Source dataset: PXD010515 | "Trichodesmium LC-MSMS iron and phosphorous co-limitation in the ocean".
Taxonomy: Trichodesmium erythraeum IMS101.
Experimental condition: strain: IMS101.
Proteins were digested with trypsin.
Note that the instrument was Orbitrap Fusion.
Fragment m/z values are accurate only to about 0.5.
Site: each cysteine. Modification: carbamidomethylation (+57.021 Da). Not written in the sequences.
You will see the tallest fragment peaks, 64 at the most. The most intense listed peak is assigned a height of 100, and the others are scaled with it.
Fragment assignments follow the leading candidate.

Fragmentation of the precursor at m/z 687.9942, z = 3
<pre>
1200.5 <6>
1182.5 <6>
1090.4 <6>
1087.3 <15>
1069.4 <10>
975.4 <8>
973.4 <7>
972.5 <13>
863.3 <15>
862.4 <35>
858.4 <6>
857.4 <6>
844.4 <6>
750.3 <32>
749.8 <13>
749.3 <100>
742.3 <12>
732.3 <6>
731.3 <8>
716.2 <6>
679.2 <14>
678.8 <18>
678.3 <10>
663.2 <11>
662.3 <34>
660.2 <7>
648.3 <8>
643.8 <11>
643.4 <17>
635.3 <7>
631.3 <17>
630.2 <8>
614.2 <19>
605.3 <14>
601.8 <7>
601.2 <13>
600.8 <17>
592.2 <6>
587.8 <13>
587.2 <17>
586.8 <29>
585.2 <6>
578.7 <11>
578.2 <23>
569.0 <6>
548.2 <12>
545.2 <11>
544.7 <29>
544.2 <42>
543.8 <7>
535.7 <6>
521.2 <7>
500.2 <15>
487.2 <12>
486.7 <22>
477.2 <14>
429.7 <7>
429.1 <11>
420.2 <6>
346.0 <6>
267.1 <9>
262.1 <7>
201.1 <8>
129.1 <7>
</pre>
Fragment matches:
* 129.1 = y1-H2O
* 262.1 = y2
* 429.1 = b8++
* 477.2 = y4
* 486.7 = b9++ or b14+++
* 500.2 = b4
* 544.2 = b10++
* 548.2 = y5
* 587.2 = y6-H2O
* 600.8 = b11++
* 605.3 = y6
* 614.2 = b6
* 648.3 = b12-H2O++
* 662.3 = y7
* 663.2 = y7 isotope
* 731.3 = y8-H2O
* 742.3 = b7
* 749.3 = y8
* 844.4 = y9-H2O
* 857.4 = b8
* 862.4 = y9
* 863.3 = y9 isotope
* 972.5 = b9
* 973.4 = b9 isotope
* 975.4 = y10
* 1069.4 = b10-H2O
* 1087.3 = b10
* 1090.4 = y11
* 1182.5 = b11-H2O
* 1200.5 = b11
Assignment: DRLN[Deamidated]GGKDDDLLSGGASQDK (95%)
Modified residues: deamidation on N4
Theoretical neutral mass: 2060.9611 Da
Explained intensity: 56%
Bond coverage: 13 of 19
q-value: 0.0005